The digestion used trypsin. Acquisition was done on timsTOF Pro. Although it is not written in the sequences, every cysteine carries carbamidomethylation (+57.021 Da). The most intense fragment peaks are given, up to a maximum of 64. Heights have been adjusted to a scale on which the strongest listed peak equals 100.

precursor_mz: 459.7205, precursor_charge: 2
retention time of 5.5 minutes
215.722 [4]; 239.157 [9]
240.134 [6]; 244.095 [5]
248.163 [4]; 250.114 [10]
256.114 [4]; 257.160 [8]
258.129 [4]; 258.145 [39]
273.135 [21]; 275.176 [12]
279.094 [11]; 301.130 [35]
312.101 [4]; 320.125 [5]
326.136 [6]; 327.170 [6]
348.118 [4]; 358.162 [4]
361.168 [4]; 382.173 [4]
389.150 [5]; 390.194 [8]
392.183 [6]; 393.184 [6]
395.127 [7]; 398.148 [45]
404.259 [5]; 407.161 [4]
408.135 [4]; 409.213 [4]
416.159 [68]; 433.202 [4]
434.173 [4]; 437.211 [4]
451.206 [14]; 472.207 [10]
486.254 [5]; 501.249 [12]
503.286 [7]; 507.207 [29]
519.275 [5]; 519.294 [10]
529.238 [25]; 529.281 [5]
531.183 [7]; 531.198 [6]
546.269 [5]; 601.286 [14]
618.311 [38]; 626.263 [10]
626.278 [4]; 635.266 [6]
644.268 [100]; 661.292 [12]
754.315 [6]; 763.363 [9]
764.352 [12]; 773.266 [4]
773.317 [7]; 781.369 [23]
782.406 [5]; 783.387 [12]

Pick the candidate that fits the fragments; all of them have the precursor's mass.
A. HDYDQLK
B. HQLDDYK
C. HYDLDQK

HYDLDQK (C).

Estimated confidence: 98%
Assigned peaks:
275.176,y(2)
390.194,y(3)
503.286,y(4)
618.311,y(5)
781.369,y(6)
301.130,b(2)
416.159,b(3)
529.238,b(4)
644.268,b(5)
257.160,y(2)-H2O
258.145,y(2)-NH3
486.254,y(4)-NH3
601.286,y(5)-NH3
763.363,y(6)-H2O
764.352,y(6)-NH3
398.148,b(3)-H2O
256.114,b(4)-H2O(2+)
626.263,b(5)-H2O
754.315,b(6)-H2O
273.135,a(2)
501.249,a(4)
451.206,prec-NH3(2+)
244.095,internal DQ
392.183,internal YDL
472.207,internal DLDQ
507.207,internal YDLD